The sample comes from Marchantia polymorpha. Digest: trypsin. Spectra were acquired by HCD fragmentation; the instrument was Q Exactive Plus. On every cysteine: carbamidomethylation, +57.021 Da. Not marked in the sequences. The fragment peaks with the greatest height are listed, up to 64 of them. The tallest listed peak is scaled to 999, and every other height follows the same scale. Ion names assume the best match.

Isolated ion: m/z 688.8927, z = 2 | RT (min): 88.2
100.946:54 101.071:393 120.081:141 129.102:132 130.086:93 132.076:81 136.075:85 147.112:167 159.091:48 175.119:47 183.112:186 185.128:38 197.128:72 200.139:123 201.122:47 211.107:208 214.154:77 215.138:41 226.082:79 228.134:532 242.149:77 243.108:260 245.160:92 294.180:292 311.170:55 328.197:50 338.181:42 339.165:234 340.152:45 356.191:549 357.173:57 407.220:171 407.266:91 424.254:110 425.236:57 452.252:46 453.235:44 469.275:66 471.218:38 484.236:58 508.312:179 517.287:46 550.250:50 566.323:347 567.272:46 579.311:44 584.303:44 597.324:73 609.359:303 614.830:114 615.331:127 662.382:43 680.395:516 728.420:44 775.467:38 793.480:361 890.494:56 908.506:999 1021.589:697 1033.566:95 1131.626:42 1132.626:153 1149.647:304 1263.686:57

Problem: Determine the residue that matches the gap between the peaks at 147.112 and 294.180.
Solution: A difference of 147.068 is observed; it matches phenylalanine (F), residue mass 147.068.

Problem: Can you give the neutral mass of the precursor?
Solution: Taking the proton mass 1.00728 off the m/z and then multiplying by 2 gives 1375.771 Da.

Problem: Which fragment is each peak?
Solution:
* 147.112 = y1
* 294.180 = y2
* 407.266 = y3
* 508.312 = y4
* 609.359 = y5
* 680.395 = y6
* 793.480 = y7
* 908.506 = y8
* 1021.589 = y9
* 1149.647 = y10
* 1263.686 = y11
* 228.134 = b2
* 356.191 = b3
* 469.275 = b4
* 584.303 = b5
* 129.102 = y1-H2O
* 130.086 = y1-NH3
* 662.382 = y6-H2O
* 775.467 = y7-H2O
* 890.494 = y8-H2O
* 1132.626 = y10-NH3
* 566.323 = y10-H2O 2+
* 211.107 = b2-NH3
* 338.181 = b3-H2O
* 339.165 = b3-NH3
* 452.252 = b4-NH3
* 567.272 = b5-NH3
* 200.139 = a2
* 328.197 = a3
* 185.128 = int(LA)
* 197.128 = int(TL-H2O)
* 214.154 = int(QL-CO)
* 215.138 = int(TL)
* 242.149 = int(QL)
* 243.108 = int(NQ)
* 357.173 = int(QLD)
* 471.218 = int(NQLD)
* 101.071 = imm. Q
* 120.081 = imm. F

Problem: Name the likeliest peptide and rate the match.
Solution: LNQLDLATTLFK
Probability correct: 99%

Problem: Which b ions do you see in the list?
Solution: b2, b3, b4 and b5.

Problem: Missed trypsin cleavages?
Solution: There are none.